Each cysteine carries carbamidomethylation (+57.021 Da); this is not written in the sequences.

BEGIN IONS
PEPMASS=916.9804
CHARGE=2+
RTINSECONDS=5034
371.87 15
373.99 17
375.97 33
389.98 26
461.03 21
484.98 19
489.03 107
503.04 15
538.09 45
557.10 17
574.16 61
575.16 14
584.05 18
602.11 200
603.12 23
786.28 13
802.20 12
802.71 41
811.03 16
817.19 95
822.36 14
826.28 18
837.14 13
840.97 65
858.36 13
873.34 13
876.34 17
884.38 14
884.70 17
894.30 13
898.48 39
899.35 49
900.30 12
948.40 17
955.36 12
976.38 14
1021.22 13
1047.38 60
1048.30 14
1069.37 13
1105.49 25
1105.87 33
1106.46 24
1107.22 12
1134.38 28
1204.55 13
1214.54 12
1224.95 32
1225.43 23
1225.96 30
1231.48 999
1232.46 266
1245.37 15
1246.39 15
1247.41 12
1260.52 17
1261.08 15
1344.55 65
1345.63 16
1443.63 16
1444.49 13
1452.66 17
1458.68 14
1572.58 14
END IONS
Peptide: VEM(ox)IIPSPQGYLVQSR (near certain)
Modified residues: oxidation on M3
Mass error: -2.2 ppm
Backbone bonds with an ion: 6 of 15
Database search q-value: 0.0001
Labelled peaks: b3 at 375.97, y3 at 389.98, a4 at 461.03, b4 or y4 at 489.03, a5 at 574.16, b5 or y5 at 602.11, y14 2+ at 802.71, y9 at 1047.38, y9 13C at 1048.30, y10 at 1134.38, y11 at 1231.48, y11 13C at 1232.46

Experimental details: The biological material was derived from Rhizobium cf. leguminosarum. The peptides come from proteins digested with trypsin. Mass spectrometer: LTQ Orbitrap Elite. Fragmentation method: CID. Fragment masses are of low resolution, good to about 0.5 m/z.